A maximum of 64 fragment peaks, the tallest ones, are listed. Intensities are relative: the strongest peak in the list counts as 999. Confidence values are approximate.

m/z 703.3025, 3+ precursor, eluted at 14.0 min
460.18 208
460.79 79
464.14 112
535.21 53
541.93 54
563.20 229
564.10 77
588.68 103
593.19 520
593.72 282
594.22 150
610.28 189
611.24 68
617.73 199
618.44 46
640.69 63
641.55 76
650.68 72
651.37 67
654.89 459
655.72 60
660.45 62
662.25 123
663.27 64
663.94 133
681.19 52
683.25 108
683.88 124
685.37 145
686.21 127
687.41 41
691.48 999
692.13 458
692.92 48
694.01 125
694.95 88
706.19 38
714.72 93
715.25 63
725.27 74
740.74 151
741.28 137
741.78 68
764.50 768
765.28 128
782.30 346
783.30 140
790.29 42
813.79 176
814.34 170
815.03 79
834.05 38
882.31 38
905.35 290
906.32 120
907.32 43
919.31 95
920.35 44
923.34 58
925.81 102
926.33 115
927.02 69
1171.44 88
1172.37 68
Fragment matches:
y8²⁺: 460.18
b4-H2O: 464.14
y4-H2O: 535.21
y9²⁺: 541.93
b5-H2O: 563.20
b5-H2O isotope: 564.10
y10²⁺: 593.19
y5: 610.28
y5 isotope: 611.24
y16³⁺: 617.73
y11²⁺: 650.68
b11-H2O²⁺: 654.89
b6-H2O: 662.25
b11²⁺: 663.94
b12-H2O²⁺: 683.25
b12²⁺: 692.13
y12²⁺: 714.72
y6: 725.27
y13²⁺: 764.50
y7: 782.30
y7 isotope: 783.30
b7-H2O: 790.29
y14²⁺: 813.79
y15²⁺: 882.31
b8-H2O: 905.35
b8-H2O isotope: 906.32
y8: 919.31
y8 isotope: 920.35
b8: 923.34
y16²⁺: 926.33
b10-H2O: 1171.44
b10-H2O isotope: 1172.37
Best hit: EQSHVVQDCYHGDGQSYR
Assignment confidence: confident, 99%
Monoisotopic mass: 2106.8814 Da
Mass error: +2.0 ppm
Explained intensity: 59%
Cleavages seen: 12 of 17
Source protein: Apolipoprotein(a) (LPA, P08519)
Position in protein: 20-37
Protein's organism: Homo sapiens

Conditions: Sample organism: Homo sapiens. The peptides come from proteins digested with trypsin. Measurements were performed with LTQ Orbitrap Velos as the instrument. Fragments were measured at unit resolution, so match them within 0.5 m/z.